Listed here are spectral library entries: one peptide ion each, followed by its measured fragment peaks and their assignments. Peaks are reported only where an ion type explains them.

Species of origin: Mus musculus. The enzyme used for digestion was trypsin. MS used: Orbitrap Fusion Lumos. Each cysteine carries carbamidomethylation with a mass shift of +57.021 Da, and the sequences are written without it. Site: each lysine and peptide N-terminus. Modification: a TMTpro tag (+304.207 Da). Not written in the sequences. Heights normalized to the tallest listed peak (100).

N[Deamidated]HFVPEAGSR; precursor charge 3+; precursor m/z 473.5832
110.071:17 (imm. H)
120.081:36 (imm. F)
158.092:3 (y1-NH3)
175.119:10 (y1)
199.107:5 (int(PE-CO))
227.102:7 (int(PE))
245.124:2 (y2-NH3)
270.148:2 (b2-H2O++)
298.139:4 (int(PEA))
305.214:5 (intact tag)
352.688:3 (b3++)
373.183:3 (y4-NH3)
390.209:19 (y4)
420.241:30 (b1)
519.251:11 (y5)
529.305:24 (a2)
539.289:3 (b2-H2O)
557.299:100 (b2)
598.294:2 (y6-H2O)
599.277:4 (y6-NH3)
616.304:54 (y6)
676.372:3 (a3)
704.367:4 (b3)
715.372:6 (y7)
862.439:3 (y8)
Estimated probability: 0.99

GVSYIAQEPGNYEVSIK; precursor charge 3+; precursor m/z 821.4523
136.075:19 (imm. Y)
155.081:11 (int(PG))
200.103:9 (int(AQ))
269.123:23 (int(PGN))
305.214:27 (intact tag)
362.235:13 (b1)
432.189:8 (int(PGNY))
451.319:73 (y1)
461.303:14 (b2)
548.335:41 (b3)
564.403:17 (y2)
651.434:45 (y3)
683.402:19 (a4)
693.389:20 (b4-H2O)
711.398:100 (b4)
750.503:18 (y4)
824.481:57 (b5)
879.542:12 (y5)
895.517:35 (b6)
1023.576:16 (b7)
1152.620:16 (b8)
Estimated probability: 0.99